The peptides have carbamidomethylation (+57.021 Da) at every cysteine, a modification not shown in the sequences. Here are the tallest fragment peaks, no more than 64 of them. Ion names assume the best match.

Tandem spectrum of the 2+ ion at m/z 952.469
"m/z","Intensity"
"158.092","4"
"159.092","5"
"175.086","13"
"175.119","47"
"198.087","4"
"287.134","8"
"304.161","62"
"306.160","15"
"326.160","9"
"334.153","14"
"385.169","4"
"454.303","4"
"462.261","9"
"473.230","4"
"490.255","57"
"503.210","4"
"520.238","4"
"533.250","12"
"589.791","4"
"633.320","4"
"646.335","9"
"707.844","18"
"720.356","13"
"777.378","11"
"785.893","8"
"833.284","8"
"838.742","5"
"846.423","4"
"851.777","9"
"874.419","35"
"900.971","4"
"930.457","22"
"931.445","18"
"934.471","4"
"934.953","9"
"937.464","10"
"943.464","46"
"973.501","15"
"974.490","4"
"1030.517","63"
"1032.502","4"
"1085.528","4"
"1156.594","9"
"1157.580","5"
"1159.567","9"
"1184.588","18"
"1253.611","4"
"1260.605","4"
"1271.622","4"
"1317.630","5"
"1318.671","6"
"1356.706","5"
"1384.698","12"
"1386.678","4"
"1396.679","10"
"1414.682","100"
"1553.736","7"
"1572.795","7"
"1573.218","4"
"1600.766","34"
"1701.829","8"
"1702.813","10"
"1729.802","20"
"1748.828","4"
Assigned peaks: 1414.682 y14, 1030.517 y10, 304.161 y2, 490.255 b3, 175.119 y1, 943.464 precursor-H2O++, 874.419 b7, 1600.766 b15, 1729.802 b16, 931.445 b8, 1184.588 b11, 707.844 y14++, 973.501 y9, 306.160 a2, 334.153 b2, 720.356 y6, 1384.698 b13, 777.378 y15-NH3++, 1396.679 y14-H2O, 1156.594 a11, 1159.567 y11, 462.261 a3, 785.893 y15++, 287.134 y2-NH3, 1701.829 a16, 1553.736 y15-NH3, 159.092 immonium W, 1356.706 a13, 1317.630 y13, 1085.528 b10, 1260.605 y12, 503.210 y4-NH3, 846.423 a7, 633.320 y5, 1271.622 b12, 520.238 y4, 473.230 b3-NH3, 385.169 internal PGTE, 158.092 y1-NH3, 1253.611 b12-H2O
Rank 1: FWRPGTEGPGVSISEER (0.99)
Modifications: none; Chemical formula: C84H126N24O27; Calculated monoisotopic mass: 1902.9224 Da; Bond coverage: 13 of 16; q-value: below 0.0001; From protein: Probable ATP-dependent RNA helicase DHX35 (DHX35, Q9H5Z1); Measured neutral mass: 1902.923 Da

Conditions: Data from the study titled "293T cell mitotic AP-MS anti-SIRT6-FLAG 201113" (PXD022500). The origin of the sample is Homo sapiens. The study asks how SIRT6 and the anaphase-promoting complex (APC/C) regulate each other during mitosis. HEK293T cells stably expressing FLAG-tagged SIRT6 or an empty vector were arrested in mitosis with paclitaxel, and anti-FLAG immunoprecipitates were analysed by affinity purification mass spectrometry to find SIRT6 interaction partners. Sample conditions: strain: HEK293T; material: cells; treatment: paclitaxel (mitotic arrest); time: mitosis; medium: DMEM with 10% fetal bovine serum; extract: anti-FLAG immunoprecipitation, in-gel digest. Protease for the digest: trypsin. The instrument was Q Exactive HF, and the fragmentation method was HCD.